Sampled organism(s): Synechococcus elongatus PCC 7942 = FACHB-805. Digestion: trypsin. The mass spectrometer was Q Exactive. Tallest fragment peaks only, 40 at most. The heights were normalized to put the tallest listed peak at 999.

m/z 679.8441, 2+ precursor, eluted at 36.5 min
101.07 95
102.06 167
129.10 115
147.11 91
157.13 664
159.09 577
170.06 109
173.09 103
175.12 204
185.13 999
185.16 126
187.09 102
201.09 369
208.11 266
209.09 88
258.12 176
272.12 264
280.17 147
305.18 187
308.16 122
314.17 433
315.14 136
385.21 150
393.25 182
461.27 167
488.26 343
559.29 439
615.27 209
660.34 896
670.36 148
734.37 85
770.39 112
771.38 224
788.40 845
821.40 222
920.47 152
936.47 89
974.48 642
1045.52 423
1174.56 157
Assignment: LAEAWQTAGANAR, 99%
PTMs: none | Monoisotopic mass: 1357.6739 Da | Mass error: -0.2 ppm | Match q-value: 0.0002 | Protein match: Band 7 protein (SEA0027, Q54704) | Organism: Synechococcus elongatus
Labelled peaks:
185.13 b2
660.34 y7
788.40 y8
157.13 a2
974.48 y9
159.09 imm. W
559.29 y6
314.17 b3
1045.52 y10
201.09 AE internal
488.26 y5
272.12 AEA internal
771.38 y8-NH3
175.12 y1
258.12 AW internal
102.06 imm. E
1174.56 y11
385.21 b4
315.14 WQ internal
770.39 y8-H2O
173.09 TA internal
101.07 imm. Q